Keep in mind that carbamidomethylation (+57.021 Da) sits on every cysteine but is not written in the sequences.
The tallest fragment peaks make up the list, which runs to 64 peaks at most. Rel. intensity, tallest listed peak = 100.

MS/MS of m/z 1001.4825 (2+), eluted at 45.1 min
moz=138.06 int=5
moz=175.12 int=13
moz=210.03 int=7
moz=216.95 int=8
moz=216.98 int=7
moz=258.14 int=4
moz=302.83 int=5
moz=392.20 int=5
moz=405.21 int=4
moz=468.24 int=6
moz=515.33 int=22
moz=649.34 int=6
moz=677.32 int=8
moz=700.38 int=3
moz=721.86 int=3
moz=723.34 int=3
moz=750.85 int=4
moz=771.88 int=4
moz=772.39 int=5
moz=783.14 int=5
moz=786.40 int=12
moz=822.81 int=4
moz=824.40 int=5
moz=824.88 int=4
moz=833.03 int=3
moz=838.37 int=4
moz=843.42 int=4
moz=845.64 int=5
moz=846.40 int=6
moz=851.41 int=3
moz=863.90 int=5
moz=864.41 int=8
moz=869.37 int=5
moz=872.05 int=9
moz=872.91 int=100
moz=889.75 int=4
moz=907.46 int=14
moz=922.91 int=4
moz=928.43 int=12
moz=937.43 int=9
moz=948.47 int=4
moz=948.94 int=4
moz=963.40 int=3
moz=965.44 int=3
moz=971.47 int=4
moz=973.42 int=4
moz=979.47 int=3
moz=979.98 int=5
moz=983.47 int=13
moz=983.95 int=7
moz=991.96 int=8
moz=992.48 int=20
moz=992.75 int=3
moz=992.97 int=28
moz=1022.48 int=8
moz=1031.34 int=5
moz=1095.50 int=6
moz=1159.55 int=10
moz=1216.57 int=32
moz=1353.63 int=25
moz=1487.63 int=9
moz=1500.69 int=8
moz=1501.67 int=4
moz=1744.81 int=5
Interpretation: KEPFFHGHDNYDQLVR - confident
Modified residues: none
Theoretical neutral mass: 2000.9493 Da
Protein: Casein kinase II subunit alpha (Csnk2a1, Q60737)
Protein positions: 229-244
Species: Mus musculus
Order taken from the database: N10-D12, Q13-V15
Fragment matches:
175.12 y1
258.14 b2
392.20 int. PFF
515.33 y4
649.34 b5
677.32 y11^2
723.34 int. PFFHGH
750.85 y12^2
786.40 b6
824.40 y13^2
843.42 b7
863.90 y14-18^2
864.41 y14-17^2
872.91 y14^2
907.46 y7
928.43 y15-18^2
937.43 y15^2
992.48 prec-18^2
992.97 prec-17^2
1022.48 y8
1095.50 b9
1159.55 y9
1216.57 y10
1353.63 y11
1487.63 b12
1500.69 y12
1744.81 y14

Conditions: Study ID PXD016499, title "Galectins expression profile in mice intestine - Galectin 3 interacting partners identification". Organism: Mus musculus. Recorded for this sample: strain: C57BL/6; material: jejunum enterocytes. The peptides result from digestion with trypsin. Fragmented using HCD.